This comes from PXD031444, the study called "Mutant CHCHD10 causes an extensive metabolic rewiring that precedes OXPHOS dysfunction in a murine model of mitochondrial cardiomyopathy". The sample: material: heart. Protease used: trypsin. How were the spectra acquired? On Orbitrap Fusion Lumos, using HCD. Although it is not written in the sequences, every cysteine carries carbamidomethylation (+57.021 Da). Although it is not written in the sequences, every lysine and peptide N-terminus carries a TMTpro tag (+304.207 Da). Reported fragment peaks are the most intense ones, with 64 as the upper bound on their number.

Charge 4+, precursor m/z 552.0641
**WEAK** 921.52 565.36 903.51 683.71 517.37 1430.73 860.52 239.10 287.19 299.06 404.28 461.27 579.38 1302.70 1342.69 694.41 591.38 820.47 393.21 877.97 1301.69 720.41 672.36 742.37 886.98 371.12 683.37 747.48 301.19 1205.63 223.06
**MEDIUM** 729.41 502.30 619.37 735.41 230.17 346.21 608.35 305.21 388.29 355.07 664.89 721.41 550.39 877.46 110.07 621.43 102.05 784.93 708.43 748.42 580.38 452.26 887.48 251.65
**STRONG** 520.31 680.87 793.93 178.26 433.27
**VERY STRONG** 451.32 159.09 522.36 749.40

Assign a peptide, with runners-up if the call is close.
QSVEEIVRDHWAK (confident)

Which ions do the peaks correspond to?
mz,ion
451.32,y1 +K
522.36,y2 +A
708.43,y3 +W
608.35,y7(2+)
664.89,y8(2+) +I
729.41,y9(2+) +E
793.93,y10(2+) +E
433.27,b1 +Q
520.31,b2 +S
619.37,b3 +V
748.42,b4 +E
877.46,b5 +E
680.87,b9(2+)
749.40,b10(2+) +H
346.21,y3-NH3(2+)
720.41,y9-H2O(2+)
784.93,y10-H2O(2+)
502.30,b2-H2O
672.36,b9-NH3(2+)
591.38,a3
102.05,E immonium
110.07,H immonium
159.09,W immonium
305.21,cleaved tag

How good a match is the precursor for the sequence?
We calculate m/z 552.0623, so the error is +3.4 ppm.

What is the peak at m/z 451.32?
The ion at m/z 451.32 is y1, corresponding to the last residue (K), charge 1+.

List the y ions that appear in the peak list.
y1, y2, y3, y7, y8, y9 and y10.

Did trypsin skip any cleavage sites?
n = 1; after R8.